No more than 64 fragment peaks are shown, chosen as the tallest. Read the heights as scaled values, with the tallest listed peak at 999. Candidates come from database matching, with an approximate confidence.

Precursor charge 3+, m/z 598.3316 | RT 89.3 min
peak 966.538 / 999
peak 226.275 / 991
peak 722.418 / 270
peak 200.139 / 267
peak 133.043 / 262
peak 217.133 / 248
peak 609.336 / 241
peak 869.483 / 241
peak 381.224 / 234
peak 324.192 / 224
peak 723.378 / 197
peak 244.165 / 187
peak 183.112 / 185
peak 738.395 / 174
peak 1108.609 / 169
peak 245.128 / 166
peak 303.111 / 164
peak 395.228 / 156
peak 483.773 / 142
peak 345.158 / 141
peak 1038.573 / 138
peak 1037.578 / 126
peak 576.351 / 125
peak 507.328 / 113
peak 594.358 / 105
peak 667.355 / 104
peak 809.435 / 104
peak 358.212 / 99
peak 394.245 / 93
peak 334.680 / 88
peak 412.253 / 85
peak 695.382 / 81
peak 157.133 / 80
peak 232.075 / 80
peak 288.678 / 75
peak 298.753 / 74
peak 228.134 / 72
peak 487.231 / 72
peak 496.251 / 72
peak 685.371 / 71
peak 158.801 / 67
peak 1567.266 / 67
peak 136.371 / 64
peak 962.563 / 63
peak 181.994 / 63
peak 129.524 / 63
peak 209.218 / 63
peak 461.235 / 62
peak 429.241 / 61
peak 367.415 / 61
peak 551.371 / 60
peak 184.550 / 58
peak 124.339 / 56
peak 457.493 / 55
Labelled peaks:
  133.043 imm C(cam)
  200.139 a2
  217.133 int. PF-CO
  228.134 b2
  232.075 int. C[Carbamidomethyl]A
  244.165 y2
  245.128 int. PF
  303.111 int. C[Carbamidomethyl]AA
  324.192 b3-NH3
  345.158 int. ALC[Carbamidomethyl]
  358.212 int. PFL
  381.224 y3
  394.245 b4-H2O
  395.228 b4-NH3
  412.253 b4
  483.773 y8++
  496.251 y4
  507.328 b5-H2O
  609.336 y5
  667.355 b6-H2O
  685.371 b6
  722.418 y6
  723.378 int. PFLLDH
  738.395 b7-H2O
  809.435 b8-H2O
  869.483 y7
  966.538 y8
  1037.578 y9
  1038.573 y9 isotope
  1108.609 y10
Leading candidate: QVLALC[Carbamidomethyl]AAPFLLDHPK
Posterior probability: 99%
PTMs: carbamidomethylation on C6
Chemical formula: C83H133N21O21S
Calculated mass: 1791.9706 Da
Share of listed intensity explained: 67%
Cleavages seen: 11 of 15
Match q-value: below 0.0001
Observed mass: 1791.973 Da
Residues the ladder does not order: Q1-V2, L3-A4, L5-C6, P15-K16

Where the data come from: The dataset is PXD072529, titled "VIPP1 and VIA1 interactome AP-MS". Species in the dataset: Synechocystis sp. PCC 6803 and Chlamydomonas reinhardtii. Sample details: extract: co-immunoprecipitation eluate, in-gel trypsin digest. The enzyme used for digestion was trypsin. Fragmented using HCD.